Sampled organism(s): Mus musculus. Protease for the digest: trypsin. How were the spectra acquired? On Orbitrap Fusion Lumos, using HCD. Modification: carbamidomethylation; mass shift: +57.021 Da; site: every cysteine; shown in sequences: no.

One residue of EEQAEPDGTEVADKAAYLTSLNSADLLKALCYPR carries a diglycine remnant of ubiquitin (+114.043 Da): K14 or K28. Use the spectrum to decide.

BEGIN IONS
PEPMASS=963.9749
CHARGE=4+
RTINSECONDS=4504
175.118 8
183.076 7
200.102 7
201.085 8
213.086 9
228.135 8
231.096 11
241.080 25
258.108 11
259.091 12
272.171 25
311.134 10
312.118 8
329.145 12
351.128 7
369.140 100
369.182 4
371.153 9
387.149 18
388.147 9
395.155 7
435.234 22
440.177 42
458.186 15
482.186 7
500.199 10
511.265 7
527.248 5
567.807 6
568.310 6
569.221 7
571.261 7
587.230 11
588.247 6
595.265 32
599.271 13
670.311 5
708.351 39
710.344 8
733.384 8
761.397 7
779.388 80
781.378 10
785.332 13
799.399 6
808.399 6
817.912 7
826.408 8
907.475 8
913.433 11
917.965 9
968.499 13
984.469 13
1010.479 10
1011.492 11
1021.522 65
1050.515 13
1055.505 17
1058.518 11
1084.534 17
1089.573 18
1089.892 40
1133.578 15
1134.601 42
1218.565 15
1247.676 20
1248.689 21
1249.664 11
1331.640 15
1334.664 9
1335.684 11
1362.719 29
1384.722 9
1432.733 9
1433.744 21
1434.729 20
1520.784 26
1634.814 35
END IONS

The position is K28, as in EEQAEPDGTEVADKAAYLTSLNSADLLK[GG]ALCYPR. K28 accounts for y7 at 1021.522, y8 at 1134.601 and y13 at 1634.814, which K14 cannot do.

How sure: high, 99%
Marked peaks: 175.118 is y1 | 183.076 is AE-H2O internal | 200.102 is QA internal | 201.085 is AE internal | 213.086 is PD internal | 228.135 is LN internal | 231.096 is a2 | 241.080 is b2-H2O | 258.108 is EQ internal | 259.091 is b2 | 272.171 is y2 | 311.134 is EQA-H2O internal | 329.145 is EQA internal | 369.140 is b3-H2O | 371.153 is PDGT internal | 387.149 is b3 | 388.147 is NSAD internal | 435.234 is y3 | 440.177 is b4-H2O | 458.186 is b4 | 500.199 is PDGTE internal | 511.265 is y7++ | 567.807 is y8++ | 568.310 is y8++ isotope | 569.221 is b5-H2O | 587.230 is b5 | 595.265 is y4 | 708.351 is y5 | 779.388 is y6 | 817.912 is y13++ | 917.965 is y15++ | 968.499 is y16++ | 1021.522 is y7 | 1133.578 is y19-NH3++ | 1134.601 is y8 | 1247.676 is y9 | 1248.689 is y9 isotope | 1362.719 is y10 | 1433.744 is y11 | 1520.784 is y12 | 1634.814 is y13